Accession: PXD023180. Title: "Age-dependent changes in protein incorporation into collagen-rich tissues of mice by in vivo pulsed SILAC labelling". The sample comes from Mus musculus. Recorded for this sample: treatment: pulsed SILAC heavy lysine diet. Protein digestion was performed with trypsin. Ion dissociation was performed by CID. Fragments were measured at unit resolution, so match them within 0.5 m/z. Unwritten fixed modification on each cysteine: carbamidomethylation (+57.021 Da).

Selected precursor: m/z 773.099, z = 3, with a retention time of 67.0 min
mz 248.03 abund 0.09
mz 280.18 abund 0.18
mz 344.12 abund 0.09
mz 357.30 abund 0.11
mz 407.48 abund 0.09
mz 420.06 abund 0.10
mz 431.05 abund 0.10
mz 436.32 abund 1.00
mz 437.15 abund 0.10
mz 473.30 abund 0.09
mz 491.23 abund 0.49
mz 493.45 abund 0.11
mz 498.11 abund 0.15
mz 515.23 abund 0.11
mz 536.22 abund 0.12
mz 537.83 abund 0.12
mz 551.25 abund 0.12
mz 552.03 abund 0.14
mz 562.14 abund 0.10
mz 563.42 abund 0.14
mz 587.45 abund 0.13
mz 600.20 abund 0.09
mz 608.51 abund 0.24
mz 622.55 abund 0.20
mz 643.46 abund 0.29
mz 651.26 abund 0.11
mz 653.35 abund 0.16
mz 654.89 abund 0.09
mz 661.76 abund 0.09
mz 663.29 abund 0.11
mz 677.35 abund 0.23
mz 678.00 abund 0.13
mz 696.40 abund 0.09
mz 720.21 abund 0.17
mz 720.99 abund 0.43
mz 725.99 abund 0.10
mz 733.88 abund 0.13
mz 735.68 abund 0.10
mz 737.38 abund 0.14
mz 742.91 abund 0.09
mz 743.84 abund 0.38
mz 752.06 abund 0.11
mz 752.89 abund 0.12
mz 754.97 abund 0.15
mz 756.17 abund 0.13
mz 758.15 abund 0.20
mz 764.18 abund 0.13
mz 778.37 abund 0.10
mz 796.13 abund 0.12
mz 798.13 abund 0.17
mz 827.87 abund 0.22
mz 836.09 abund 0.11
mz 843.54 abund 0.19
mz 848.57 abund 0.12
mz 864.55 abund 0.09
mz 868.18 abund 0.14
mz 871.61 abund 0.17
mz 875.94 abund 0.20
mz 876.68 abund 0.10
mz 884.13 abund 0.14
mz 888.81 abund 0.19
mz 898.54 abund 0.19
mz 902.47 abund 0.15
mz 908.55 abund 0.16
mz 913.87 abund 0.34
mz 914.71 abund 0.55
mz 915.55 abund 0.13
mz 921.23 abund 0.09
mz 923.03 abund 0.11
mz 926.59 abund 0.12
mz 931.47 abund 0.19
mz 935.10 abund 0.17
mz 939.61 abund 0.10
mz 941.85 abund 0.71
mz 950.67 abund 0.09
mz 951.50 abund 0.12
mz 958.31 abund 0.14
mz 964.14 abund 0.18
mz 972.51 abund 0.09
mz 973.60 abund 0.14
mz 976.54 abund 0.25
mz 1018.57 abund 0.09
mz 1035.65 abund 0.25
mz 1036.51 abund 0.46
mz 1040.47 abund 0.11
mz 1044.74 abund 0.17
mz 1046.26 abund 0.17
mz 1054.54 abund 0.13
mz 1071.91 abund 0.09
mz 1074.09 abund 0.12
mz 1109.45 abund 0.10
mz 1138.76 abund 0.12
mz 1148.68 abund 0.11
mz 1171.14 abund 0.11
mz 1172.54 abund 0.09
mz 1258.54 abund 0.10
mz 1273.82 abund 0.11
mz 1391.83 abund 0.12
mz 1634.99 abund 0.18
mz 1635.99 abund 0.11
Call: LK[Label:13C(6)]GADPEDVITGAFK[Label:13C(6)]VLDPEGK[Label:13C(6)] 0.99
Theoretical neutral mass: 2316.2711 Da; Neutral mass: 2316.275 Da
Peak assignments:
| m/z | ion |
|---|---|
| 436.32 | y4 |
| 551.25 | y5 |
| 1172.54 | y11 |
| 743.84 | y14 2+ |
| 913.87 | y17 2+ |
| 1035.65 | y20 2+ |
| 248.03 | b2 |
| 491.23 | b5 |
| 931.47 | b9 |
| 884.13 | b17 2+ |
| 941.85 | b18 2+ |
| 1054.54 | b20 2+ |
| 473.30 | b5-H2O |
| 1044.74 | y9 or b10 |
| 1273.82 | y12 or b13 |
| 437.15 | y4 iso1 |